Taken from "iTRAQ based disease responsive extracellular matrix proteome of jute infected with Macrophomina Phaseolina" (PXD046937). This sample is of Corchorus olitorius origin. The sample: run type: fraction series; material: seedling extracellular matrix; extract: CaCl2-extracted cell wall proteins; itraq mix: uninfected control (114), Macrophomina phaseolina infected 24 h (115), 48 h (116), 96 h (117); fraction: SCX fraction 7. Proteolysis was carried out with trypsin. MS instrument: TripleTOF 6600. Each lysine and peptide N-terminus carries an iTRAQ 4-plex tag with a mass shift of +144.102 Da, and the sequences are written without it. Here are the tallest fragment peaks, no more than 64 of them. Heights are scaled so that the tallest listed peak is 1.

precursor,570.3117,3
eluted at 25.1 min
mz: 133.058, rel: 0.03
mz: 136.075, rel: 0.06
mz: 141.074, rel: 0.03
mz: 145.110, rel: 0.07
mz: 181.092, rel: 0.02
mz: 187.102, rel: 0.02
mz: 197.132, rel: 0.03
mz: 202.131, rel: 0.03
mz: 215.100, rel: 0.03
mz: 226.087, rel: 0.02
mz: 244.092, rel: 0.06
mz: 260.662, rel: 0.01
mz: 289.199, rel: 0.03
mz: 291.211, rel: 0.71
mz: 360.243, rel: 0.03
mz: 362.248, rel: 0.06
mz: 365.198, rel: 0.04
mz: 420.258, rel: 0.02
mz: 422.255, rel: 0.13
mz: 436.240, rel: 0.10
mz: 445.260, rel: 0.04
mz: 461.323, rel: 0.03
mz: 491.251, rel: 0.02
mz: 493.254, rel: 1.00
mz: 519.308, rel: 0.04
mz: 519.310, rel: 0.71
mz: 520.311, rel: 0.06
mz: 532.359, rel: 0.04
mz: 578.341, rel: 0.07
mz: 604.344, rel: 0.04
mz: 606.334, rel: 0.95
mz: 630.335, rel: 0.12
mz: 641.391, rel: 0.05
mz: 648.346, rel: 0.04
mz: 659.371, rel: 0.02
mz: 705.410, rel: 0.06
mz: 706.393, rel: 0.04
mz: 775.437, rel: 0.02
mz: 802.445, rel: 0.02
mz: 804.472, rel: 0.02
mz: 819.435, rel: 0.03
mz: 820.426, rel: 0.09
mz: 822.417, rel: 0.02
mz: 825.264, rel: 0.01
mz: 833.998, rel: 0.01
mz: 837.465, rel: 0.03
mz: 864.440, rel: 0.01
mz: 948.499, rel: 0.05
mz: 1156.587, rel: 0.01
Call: GYAGLVDQIEPMK
Conf.: high, 99%
Elemental formula: C71[13C]6H125N17[15N]2O22S
Monoisotopic mass: 1707.9109 Da
Precursor mass error: +1.4 ppm
Intensity explained: 72%
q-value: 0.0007
Protein match: Dimeric alpha-beta barrel (COLO4_34553, A0A1R3GKH0)
Precursor neutral mass: 1707.913 Da
Residues the ladder does not order: none
Identified fragments:
mz: 133.058, rel: 0.03, assignment: ?
mz: 136.075, rel: 0.06, assignment: immonium Y
mz: 141.074, rel: 0.03, assignment: ?
mz: 145.110, rel: 0.07, assignment: cleaved tag
mz: 181.092, rel: 0.02, assignment: ?
mz: 187.102, rel: 0.02, assignment: ?
mz: 197.132, rel: 0.03, assignment: ?
mz: 202.131, rel: 0.03, assignment: b1
mz: 215.100, rel: 0.03, assignment: int. VD
mz: 226.087, rel: 0.02, assignment: ?
mz: 244.092, rel: 0.06, assignment: int. DQ
mz: 260.662, rel: 0.01, assignment: ?
mz: 289.199, rel: 0.03, assignment: ?
mz: 291.211, rel: 0.71, assignment: y1
mz: 360.243, rel: 0.03, assignment: ?
mz: 362.248, rel: 0.06, assignment: ?
mz: 365.198, rel: 0.04, assignment: b2
mz: 420.258, rel: 0.02, assignment: ?
mz: 422.255, rel: 0.13, assignment: y2
mz: 436.240, rel: 0.10, assignment: b3
mz: 445.260, rel: 0.04, assignment: y6++
mz: 461.323, rel: 0.03, assignment: ?
mz: 491.251, rel: 0.02, assignment: ?
mz: 493.254, rel: 1.00, assignment: b4
mz: 519.308, rel: 0.04, assignment: y3
mz: 519.310, rel: 0.71, assignment: ?
mz: 520.311, rel: 0.06, assignment: ?
mz: 532.359, rel: 0.04, assignment: ?
mz: 578.341, rel: 0.07, assignment: a5
mz: 604.344, rel: 0.04, assignment: ?
mz: 606.334, rel: 0.95, assignment: b5
mz: 630.335, rel: 0.12, assignment: y4-H2O
mz: 641.391, rel: 0.05, assignment: ?
mz: 648.346, rel: 0.04, assignment: y4
mz: 659.371, rel: 0.02, assignment: ?
mz: 705.410, rel: 0.06, assignment: b6
mz: 706.393, rel: 0.04, assignment: ?
mz: 775.437, rel: 0.02, assignment: ?
mz: 802.445, rel: 0.02, assignment: b7-H2O
mz: 804.472, rel: 0.02, assignment: ?
mz: 819.435, rel: 0.03, assignment: ?
mz: 820.426, rel: 0.09, assignment: b7
mz: 822.417, rel: 0.02, assignment: ?
mz: 825.264, rel: 0.01, assignment: ?
mz: 833.998, rel: 0.01, assignment: ?
mz: 837.465, rel: 0.03, assignment: ?
mz: 864.440, rel: 0.01, assignment: ?
mz: 948.499, rel: 0.05, assignment: b8
mz: 1156.587, rel: 0.01, assignment: ?